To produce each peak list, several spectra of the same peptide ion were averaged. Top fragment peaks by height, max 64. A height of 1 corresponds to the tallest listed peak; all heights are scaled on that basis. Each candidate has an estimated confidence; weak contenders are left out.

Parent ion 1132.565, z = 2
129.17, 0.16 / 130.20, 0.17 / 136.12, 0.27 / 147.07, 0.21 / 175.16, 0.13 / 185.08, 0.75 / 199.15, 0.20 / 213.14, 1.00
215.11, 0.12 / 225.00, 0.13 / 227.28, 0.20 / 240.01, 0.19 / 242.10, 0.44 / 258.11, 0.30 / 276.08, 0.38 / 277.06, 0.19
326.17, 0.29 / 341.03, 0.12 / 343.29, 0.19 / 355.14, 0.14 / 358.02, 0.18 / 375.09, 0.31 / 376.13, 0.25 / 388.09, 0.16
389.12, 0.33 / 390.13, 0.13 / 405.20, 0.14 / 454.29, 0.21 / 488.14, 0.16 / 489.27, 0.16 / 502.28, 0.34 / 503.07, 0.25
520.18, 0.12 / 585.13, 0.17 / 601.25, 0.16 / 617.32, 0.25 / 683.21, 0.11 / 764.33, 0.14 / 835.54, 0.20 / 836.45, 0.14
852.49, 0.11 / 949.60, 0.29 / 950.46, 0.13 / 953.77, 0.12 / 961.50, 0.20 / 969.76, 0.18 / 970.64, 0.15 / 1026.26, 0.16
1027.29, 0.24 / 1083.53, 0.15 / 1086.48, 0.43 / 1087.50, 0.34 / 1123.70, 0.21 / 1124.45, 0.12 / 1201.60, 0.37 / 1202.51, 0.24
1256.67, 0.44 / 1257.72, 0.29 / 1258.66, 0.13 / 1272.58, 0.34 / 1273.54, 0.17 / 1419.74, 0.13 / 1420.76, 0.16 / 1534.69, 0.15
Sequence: VLIQFEDFANHN(+0.98)AFDLLEK (weak, 60%); VLIQFEDFAN(+0.98)HNAFDLLEK (weak, 40%)
The site of the modification is ambiguous.
Species: Zea mays
Assignments (best match):
m/z 147.07: y1
m/z 185.08: a2
m/z 213.14: b2
m/z 258.11: y2-H2O
m/z 276.08: y2
m/z 326.17: b3
m/z 389.12: y3
m/z 454.29: b4
m/z 502.28: y4
m/z 601.25: b5 or y10++
m/z 617.32: y5
m/z 764.33: y6
m/z 835.54: y7
m/z 950.46: y8
m/z 1083.53: y18++
m/z 1087.50: y9
m/z 1123.70: parent-H2O++
m/z 1201.60: y10
m/z 1202.51: y10 M+1
m/z 1272.58: y11
m/z 1273.54: y11 M+1
m/z 1419.74: y12
m/z 1534.69: y13

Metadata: Taxonomy: Zea mays. Acquired with HCD fragmentation. Expect fragment mass errors of up to 0.5 m/z.